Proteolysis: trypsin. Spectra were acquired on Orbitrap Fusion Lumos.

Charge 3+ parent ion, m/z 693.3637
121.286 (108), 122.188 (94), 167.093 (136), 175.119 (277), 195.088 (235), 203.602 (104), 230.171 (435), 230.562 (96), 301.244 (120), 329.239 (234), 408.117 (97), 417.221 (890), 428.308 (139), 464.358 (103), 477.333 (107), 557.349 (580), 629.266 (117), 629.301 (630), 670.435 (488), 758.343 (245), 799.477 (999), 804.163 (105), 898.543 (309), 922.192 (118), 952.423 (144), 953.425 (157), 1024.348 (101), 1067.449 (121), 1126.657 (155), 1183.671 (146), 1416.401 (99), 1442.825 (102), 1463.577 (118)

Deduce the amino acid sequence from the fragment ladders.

The uncharged mass of the precursor at m/z 693.3637 (3+) is 2077.069 Da.

Reading from the C-terminal end, the y series starts at water plus a proton (19.018):
y1 175.119: +156.101 = R
y? 417.221: +242.102 = a mass that would fit N + Q
y? 629.301: +212.080 = a mass that would fit D + P
y? 758.343: +129.042 = E
y? 952.423: +194.080 = a mass that would fit G + H
y? 1067.449: +115.026 = D
From the last y ion to the whole peptide (MH+): 1010.63 = an unresolved gap

From the N-terminus, the b series, with one proton (1.007) as its origin:
b1 329.239: +328.232 = V with the terminal +229.16
b2 428.308: +99.069 = V
b3 557.349: +129.041 = E
b4 670.435: +113.086 = L/I
b5 799.477: +129.042 = E
b6 898.543: +99.066 = V
b8 1126.657: +228.114 = a mass that would fit D + L/I, or E + V
b9 1183.671: +57.014 = G

Between the cleavages of b 898.543 and y 1067.449, by the precursor mass: 113.09 = L/I
Between the cleavages of b 1183.671 and y 758.343, by the precursor mass: 137.07 = H

What the steps support is [TMT6plex]-VVELEVLDGHE<212.080><242.102>R; they leave the rest open. Read L as L or I.

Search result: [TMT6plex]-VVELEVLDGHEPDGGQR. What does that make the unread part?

PD weighs 212.080, for the gap of 212.080.
GGQ weighs 242.102, for the gap of 242.102.
Peptide mass: 2077.064 Da (calculated).

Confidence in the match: 0.99
Marked peaks:
167.093 → int(GH-CO)
175.119 → y1
195.088 → int(GH)
230.171 → whole tag
301.244 → a1
329.239 → b1
417.221 → y4
428.308 → b2
557.349 → b3
629.301 → y6
670.435 → b4
758.343 → y7
799.477 → b5
898.543 → b6
952.423 → y9
953.425 → y9 isotope
1067.449 → y10
1126.657 → b8
1183.671 → b9